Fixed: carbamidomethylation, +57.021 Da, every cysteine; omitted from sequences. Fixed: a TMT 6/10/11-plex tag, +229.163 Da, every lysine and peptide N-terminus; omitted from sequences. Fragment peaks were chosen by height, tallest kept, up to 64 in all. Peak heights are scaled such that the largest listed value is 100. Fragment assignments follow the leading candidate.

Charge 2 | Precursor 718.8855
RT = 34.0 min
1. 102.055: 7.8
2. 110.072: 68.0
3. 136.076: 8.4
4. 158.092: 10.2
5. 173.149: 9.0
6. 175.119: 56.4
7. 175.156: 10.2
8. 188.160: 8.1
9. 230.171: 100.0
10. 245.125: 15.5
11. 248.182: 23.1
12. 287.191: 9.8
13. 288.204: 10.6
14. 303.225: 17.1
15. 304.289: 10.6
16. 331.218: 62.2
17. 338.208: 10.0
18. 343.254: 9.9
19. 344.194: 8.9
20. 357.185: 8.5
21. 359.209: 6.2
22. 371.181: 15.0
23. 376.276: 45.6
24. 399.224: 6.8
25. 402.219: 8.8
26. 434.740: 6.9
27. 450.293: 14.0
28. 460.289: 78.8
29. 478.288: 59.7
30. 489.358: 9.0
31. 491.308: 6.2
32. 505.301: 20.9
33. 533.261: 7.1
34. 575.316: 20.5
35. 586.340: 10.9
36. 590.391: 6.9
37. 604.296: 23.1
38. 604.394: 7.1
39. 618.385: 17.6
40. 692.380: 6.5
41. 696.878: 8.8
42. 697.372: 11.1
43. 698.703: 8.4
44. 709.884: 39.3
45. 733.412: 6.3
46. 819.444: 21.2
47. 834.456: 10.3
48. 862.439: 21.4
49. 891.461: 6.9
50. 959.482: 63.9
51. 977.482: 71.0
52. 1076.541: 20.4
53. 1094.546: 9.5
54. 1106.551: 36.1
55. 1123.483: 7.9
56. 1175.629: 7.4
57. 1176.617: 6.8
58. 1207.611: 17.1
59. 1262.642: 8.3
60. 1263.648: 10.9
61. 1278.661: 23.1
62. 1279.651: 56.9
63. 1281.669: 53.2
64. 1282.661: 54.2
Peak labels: 175.119 [y1] | 460.289 [y4] | 575.316 [y5] | 959.482 [y9] | 1106.551 [y10] | 331.218 [b1] | 478.288 [b2] | 733.412 [b5] | 977.482 [b7] | 1076.541 [b8] | 1262.642 [b10] | 158.092 [y1-NH3] | 245.125 [y2-NH3] | 344.194 [y3-NH3] | 303.225 [a1] | 450.293 [a2] | 709.884 [parent-H2O++] | 102.055 [immonium E] | 230.171 [tag ion] | 1263.648 [b10 isotope]
Assignment: TFPSAEDVVSR
Match probability: 0.99
PTMs: only the fixed ones
Formula: C60[13C]4H102N15[15N]O21
Calculated monoisotopic mass: 1435.7510 Da
Backbone bonds with an ion: 7 of 10
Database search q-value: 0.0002
Protein: Lysine-specific demethylase PHF2 (Phf2, A0A8I5ZVJ1)
Taxon: Rattus norvegicus
Observed mass: 1435.756 Da
Residues whose order the peaks leave open: P3-A5, V9-S10

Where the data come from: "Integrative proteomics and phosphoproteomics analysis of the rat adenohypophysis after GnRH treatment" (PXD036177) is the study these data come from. Sample organism: Rattus norvegicus. Peptides were generated by digestion with trypsin. Which instrument and fragmentation? Q Exactive HF and HCD.